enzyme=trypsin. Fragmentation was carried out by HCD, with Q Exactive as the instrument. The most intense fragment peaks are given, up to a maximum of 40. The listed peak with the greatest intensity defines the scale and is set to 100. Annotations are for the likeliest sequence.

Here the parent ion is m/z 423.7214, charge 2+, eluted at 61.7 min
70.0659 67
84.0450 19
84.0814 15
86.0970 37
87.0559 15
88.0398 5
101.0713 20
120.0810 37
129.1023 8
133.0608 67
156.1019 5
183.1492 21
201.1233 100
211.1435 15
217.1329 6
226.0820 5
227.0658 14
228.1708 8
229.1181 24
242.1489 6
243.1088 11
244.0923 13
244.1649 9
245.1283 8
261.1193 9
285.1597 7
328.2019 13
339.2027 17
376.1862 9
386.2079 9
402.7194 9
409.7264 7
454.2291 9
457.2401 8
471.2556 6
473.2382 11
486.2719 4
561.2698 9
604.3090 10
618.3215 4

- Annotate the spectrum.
  133.0608 y_1, 261.1193 y_2, 471.2556 y_4, 618.3215 y_5, 229.1181 b_2, 376.1862 b_3, 473.2382 b_4, 243.1088 y_2-H2O, 244.0923 y_2-NH3, 454.2291 y_4-NH3, 88.0398 a_1, 201.1233 a_2, 183.1492 PL-CO internal, 211.1435 PL internal, 217.1329 FP-CO internal, 242.1489 LQ internal, 245.1283 FP internal, 339.2027 PLQ internal, 486.2719 FPLQ internal, 70.0659 immonium P, 84.0450 immonium Q-NH3, 86.0970 immonium L/I, 87.0559 immonium N, 101.0713 immonium Q, 120.0810 immonium F

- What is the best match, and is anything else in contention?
  DIFPLQN
Match confidence: good
Competing matches: nothing close

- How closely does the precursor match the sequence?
  The calculated m/z equals 423.7214; accordingly, the error equals -0.1 ppm.